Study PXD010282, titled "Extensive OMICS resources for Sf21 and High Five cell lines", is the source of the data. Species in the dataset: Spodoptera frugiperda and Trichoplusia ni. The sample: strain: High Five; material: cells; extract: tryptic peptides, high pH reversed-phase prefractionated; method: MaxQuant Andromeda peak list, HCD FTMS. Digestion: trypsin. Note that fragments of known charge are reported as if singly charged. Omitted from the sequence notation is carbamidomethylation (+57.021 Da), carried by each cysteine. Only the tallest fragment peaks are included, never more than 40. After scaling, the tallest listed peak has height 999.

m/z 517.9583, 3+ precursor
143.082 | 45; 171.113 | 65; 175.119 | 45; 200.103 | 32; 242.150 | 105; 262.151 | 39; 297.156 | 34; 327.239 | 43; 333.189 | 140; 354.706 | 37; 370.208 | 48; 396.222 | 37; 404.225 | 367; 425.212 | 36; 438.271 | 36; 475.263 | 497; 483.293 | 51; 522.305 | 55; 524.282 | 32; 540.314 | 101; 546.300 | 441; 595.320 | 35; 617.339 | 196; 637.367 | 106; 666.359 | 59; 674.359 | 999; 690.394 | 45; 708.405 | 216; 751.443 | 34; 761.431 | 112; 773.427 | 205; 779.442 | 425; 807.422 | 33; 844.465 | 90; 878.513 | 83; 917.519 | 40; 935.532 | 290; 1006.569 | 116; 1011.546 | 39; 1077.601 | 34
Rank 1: LGALGAGPAAVGAAAAASR, probability 99%
Modified residues: none
Elemental formula: C66H114N22O21
Monoisotopic mass: 1550.8529 Da
Share of listed intensity explained: 93%
Protein match: Coatomer subunit epsilon (LOC113503389, A0A7E5WLW0)
Residues: 203-221
Organism: Trichoplusia ni
Measured neutral mass: 1550.853 Da
Stretches of unproven order: L1-G2, L4-A6
Assignments:
| m/z | ion |
|---|---|
| 143.082 | AA internal |
| 171.113 | b2 |
| 175.119 | y1 |
| 200.103 | GAA internal |
| 242.150 | b3 |
| 262.151 | y2 |
| 297.156 | AGPA internal |
| 333.189 | y3 |
| 396.222 | PAAVG internal |
| 404.225 | y4 |
| 475.263 | y5 |
| 483.293 | b6 |
| 522.305 | b7-H2O |
| 540.314 | b7 |
| 546.300 | y6 |
| 617.339 | y7 |
| 637.367 | b8 |
| 674.359 | y8 |
| 690.394 | b9-H2O |
| 708.405 | b9 |
| 751.443 | a10 |
| 761.431 | b10-H2O |
| 773.427 | y9 |
| 779.442 | b10 |
| 844.465 | y10 |
| 878.513 | b11 |
| 917.519 | b12-H2O |
| 935.532 | b12 |
| 1006.569 | b13 |
| 1077.601 | b14 |